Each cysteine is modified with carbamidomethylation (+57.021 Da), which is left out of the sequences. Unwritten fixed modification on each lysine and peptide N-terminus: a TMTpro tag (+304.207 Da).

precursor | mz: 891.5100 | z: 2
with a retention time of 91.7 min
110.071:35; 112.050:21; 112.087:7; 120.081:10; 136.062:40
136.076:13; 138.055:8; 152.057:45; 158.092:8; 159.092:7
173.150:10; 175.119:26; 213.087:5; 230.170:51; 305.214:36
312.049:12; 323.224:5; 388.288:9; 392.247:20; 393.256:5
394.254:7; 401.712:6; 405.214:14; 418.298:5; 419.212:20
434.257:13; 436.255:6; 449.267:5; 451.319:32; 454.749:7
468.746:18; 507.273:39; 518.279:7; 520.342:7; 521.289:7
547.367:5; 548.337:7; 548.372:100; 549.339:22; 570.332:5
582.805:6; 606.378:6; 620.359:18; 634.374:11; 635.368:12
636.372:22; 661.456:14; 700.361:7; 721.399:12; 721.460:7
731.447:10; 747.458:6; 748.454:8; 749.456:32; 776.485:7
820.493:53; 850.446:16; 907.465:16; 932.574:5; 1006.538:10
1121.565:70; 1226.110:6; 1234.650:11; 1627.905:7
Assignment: SDITEGVDIPK, 99%
Chemical formula: C66[13C]14H134N14[15N]4O26; Monoisotopic mass: 1781.0068 Da; Precursor mass error: -0.7 ppm; Backbone bonds with an ion: 10 of 10; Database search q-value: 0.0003; Protein: Integrator complex subunit 12 (INTS12, Q96CB8); Position in protein: 106-116; Protein's organism: Homo sapiens; Precursor neutral mass: 1781.005 Da; Residues the ladder does not order: none
Fragment ions:
305.214  tag ion
392.247  b1
451.319  y1
507.273  b2
548.372  y2
620.359  b3
661.456  y3
721.399  b4
776.485  y4
850.446  b5
907.465  b6
932.574  y6
1006.538  b7
1121.565  b8
1234.650  b9

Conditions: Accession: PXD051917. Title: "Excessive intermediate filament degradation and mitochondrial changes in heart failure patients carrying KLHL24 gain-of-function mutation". Sample source (organism): Homo sapiens. Enzyme used for proteolysis: trypsin. Acquisition details: instrument Orbitrap Exploris 480, fragmentation HCD.